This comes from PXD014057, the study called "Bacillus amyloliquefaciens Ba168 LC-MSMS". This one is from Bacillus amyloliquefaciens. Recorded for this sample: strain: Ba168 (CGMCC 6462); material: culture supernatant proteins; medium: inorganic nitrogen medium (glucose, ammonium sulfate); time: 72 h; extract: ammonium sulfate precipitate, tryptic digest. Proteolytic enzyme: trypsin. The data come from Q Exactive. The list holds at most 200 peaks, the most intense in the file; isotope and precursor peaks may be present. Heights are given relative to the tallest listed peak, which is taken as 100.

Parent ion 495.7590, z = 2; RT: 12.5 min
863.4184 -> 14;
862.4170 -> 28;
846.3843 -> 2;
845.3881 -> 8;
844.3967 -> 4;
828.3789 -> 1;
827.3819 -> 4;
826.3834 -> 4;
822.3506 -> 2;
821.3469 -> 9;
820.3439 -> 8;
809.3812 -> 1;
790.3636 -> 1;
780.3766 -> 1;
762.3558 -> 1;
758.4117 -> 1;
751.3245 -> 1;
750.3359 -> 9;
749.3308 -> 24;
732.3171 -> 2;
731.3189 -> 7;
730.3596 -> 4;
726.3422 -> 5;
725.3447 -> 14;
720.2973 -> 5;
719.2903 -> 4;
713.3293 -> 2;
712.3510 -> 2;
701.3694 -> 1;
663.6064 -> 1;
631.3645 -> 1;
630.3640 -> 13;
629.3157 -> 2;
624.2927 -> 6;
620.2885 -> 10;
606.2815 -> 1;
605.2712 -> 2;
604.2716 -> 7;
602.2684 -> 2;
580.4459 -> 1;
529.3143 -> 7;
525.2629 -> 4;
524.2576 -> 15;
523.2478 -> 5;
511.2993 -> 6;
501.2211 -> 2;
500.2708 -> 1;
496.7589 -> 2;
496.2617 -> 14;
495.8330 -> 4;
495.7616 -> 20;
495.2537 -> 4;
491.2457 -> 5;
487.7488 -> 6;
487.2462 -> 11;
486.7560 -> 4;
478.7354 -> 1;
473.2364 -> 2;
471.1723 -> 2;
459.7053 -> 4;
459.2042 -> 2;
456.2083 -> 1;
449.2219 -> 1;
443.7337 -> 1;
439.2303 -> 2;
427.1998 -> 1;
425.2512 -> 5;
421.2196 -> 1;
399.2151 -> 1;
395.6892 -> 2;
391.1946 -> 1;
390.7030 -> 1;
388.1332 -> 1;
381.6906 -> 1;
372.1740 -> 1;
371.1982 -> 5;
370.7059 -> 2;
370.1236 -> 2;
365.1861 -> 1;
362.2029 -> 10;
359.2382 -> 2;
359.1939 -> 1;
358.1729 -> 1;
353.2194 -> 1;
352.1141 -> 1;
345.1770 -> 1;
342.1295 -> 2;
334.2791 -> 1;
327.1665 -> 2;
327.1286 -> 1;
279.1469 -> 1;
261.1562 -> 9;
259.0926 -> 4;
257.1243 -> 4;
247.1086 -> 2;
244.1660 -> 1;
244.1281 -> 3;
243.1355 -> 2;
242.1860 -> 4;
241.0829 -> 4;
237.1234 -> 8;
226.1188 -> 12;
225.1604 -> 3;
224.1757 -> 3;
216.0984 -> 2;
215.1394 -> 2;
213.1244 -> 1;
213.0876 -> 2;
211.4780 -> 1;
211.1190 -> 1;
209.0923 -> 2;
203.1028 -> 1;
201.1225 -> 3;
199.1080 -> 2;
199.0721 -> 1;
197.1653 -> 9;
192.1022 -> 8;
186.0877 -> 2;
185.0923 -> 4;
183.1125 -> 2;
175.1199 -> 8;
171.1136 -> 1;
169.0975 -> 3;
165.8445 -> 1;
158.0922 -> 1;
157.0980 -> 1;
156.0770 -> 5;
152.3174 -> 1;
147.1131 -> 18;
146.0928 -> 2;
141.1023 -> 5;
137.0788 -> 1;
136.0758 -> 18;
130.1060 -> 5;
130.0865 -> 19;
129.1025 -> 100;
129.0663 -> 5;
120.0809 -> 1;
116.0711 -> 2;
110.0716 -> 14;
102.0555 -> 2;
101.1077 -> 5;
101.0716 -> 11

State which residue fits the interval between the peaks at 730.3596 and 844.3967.
The distance between the peaks is 114.0371, which fits the residue mass of asparagine (N), 114.0429.

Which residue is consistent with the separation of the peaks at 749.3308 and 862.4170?
Gap 113.0862: leucine or isoleucine (L/I), residue mass 113.0841.

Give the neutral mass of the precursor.
It comes to 989.503 Da, via (m/z − 1.00728) × 2.

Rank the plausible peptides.
KLEEETNK, probability 0.99

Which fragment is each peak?
129.1025 y1-H2O+
862.4170 y7+
749.3308 y6+
495.7616 prec++
130.0865 y1-NH3+
147.1131 y1+
496.2617 prec++ isotope
863.4184 y7+ isotope
487.2462 prec-NH3++
362.2029 y3+
620.2885 y5+
261.1562 y2+
750.3359 y6+ isotope
237.1234 y4-H2O++
845.3881 y7-NH3+
731.3189 y6-H2O+
487.7488 prec-NH3++ isotope
130.1060 y1-H2O+ isotope
491.2457 y4+
101.1077 a1+
827.3819 b7-NH3+
844.3967 b7+
826.3834 b7-H2O+
486.7560 prec-H2O++
730.3596 b6+
242.1860 b2+
225.1604 b2-NH3+
224.1757 b2-H2O+
244.1281 y2-NH3+
102.0555 imm. E
629.3157 b5+
712.3510 b6-H2O+
473.2364 y4-H2O+
732.3171 y6-H2O+ isotope
602.2684 y5-H2O+
846.3843 y7-NH3+ isotope
501.2211 internal LEEE
370.1236 internal EEE-H2O
713.3293 b6-NH3+
496.7589 prec++ 2nd isotope
353.2194 b3-H2O+
372.1740 internal LEE
388.1332 internal EEE
345.1770 y3-NH3+
828.3789 b7-NH3+ isotope
500.2708 b4+